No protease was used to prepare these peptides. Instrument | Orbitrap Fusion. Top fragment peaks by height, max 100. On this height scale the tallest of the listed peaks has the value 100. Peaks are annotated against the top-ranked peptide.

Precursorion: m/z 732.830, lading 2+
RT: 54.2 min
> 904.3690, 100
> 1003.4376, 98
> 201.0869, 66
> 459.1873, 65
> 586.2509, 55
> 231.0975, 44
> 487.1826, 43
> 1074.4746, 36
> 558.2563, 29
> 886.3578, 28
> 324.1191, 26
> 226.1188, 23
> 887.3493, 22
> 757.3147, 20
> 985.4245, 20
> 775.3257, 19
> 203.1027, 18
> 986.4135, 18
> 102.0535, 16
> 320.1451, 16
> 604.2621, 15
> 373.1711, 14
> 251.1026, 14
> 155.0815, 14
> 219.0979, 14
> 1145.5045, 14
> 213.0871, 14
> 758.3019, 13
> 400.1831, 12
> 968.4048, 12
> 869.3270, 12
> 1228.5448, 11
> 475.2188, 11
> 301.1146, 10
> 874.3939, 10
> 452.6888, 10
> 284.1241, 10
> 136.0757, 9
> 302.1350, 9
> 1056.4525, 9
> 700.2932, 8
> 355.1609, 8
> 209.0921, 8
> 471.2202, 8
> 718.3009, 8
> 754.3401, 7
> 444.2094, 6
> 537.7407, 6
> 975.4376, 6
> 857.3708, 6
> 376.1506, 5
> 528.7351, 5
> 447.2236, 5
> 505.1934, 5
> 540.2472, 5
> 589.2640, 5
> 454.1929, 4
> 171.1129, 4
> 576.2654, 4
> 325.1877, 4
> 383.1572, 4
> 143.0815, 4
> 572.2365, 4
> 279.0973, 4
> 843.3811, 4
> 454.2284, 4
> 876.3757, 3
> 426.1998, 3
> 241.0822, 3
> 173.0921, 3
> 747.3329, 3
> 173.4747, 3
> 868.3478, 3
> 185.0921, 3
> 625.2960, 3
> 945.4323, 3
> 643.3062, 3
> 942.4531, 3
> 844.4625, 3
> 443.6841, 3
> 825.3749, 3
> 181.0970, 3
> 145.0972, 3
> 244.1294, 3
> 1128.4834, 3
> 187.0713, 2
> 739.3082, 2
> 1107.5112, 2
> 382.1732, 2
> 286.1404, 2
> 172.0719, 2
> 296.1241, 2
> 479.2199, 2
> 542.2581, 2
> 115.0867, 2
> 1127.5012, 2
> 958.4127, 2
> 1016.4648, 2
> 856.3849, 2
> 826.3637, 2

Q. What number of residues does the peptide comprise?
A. 14 residues in total.

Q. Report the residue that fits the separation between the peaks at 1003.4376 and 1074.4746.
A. The distance between the peaks is 71.0370, which fits the residue mass of alanine (A), 71.0371.

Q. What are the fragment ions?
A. 219.0979 (y2 +EA); 320.1451 (y3 +T); 505.1934 (b4); 604.2621 (b5 +V); 718.3009 (b6 +N); 775.3257 (b7 +G); 904.3690 (b8 +E); 1003.4376 (b9 +V); 1074.4746 (b10 +A); 1145.5045 (b11 +A); 201.0869 (y2-H2O); 302.1350 (y3-H2O); 373.1711 (y4-H2O); 444.2094 (y5-H2O); 843.3811 (y9-H2O); 942.4531 (y10-H2O); 209.0921 (b2-H2O); 324.1191 (b3-H2O); 487.1826 (b4-H2O); 586.2509 (b5-H2O); 700.2932 (b6-H2O); 757.3147 (b7-H2O); 758.3019 (b7-NH3); 886.3578 (b8-H2O); 887.3493 (b8-NH3); 985.4245 (b9-H2O); 986.4135 (b9-NH3); 1127.5012 (b11-H2O); 1128.4834 (b11-NH3); 1228.5448 (b12-H2O); 102.0535 (a1); 576.2654 (a5); 747.3329 (a7); 876.3757 (a8); 975.4376 (a9); 115.0867 (internal AA-CO); 143.0815 (internal AA); 145.0972 (internal AT-CO); 155.0815 (internal AT-H2O); 171.1129 (internal VA); 172.0719 (internal NG); 173.0921 (internal AT); 185.0921 (internal PD-CO); 187.0713 (internal GE); 203.1027 (internal TE-CO); 213.0871 (internal PD); 226.1188 (internal AAT-H2O); 231.0975 (internal TE); 244.1294 (internal AAT); 251.1026 (internal DY-CO); 279.0973 (internal DY); 286.1404 (internal GEV); 301.1146 (internal NGE); 376.1506 (internal PDY); 400.1831 (internal VNGE); 475.2188 (internal PDYV); 589.2640 (internal PDYVN); 136.0757 (imm Y)

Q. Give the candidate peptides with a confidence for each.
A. EPDYVNGEVAATEA - very strong

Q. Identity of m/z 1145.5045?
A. The peak at m/z 1145.5045 is b11: the first 11 residues (EPDYVNGEVAA), charge 1+.

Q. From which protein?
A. Linker for activation of T-cells family member 2 (LAT2, Q9GZY6), residues 230 to 243.